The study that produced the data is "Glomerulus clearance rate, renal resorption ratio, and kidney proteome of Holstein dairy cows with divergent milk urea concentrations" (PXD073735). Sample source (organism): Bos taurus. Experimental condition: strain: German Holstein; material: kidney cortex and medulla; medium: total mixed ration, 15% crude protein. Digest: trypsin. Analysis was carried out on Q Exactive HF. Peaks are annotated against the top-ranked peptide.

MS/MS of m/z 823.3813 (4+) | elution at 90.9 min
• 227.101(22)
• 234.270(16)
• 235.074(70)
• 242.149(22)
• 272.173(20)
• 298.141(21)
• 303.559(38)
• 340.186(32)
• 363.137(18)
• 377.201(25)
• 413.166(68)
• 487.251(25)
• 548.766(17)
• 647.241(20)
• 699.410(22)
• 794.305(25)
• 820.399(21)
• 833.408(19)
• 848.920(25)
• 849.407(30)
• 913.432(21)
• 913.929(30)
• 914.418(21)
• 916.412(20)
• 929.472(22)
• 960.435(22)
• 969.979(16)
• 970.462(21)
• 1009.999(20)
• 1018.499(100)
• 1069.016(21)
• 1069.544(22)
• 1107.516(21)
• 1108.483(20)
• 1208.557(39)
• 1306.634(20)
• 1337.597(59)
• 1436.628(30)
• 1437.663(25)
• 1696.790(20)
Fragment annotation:
377.201 y3
960.435 y7
1107.516 y8
1208.557 y9
1337.597 y10
1696.790 y13
848.920 y13 2+
913.432 y14 2+
969.979 y15 2+
1018.499 y16 2+
1069.016 y17 2+
235.074 b2
647.241 b6
794.305 b7
1009.999 y16-NH3 2+
227.101 internal PE
298.141 internal PEA
340.186 internal PLE
413.166 internal PEAD
487.251 internal PLEF
699.410 internal PLEFLV
913.929 y14 2+ isotope
Possible sequences:
* SM[Oxidation]PEADFSSWTPLEFLVETFHDW[Dioxidation]ITEK 85%
Elemental formula: C151H212N32O49S | Calculated mass: 3289.4802 Da | Precursor error: +4.8 ppm | Explained intensity: 64% | Cleavages seen: 13 of 26 | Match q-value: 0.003 | From protein: Dihydropteridine reductase (QDPR, Q3T0Z7) | Position in protein: 191-217 | Observed mass: 3289.496 Da | Order not fixed by the main ion series: S1-M2, P3-D6, S8-W10, F15-V17, H21-I24, T25-K27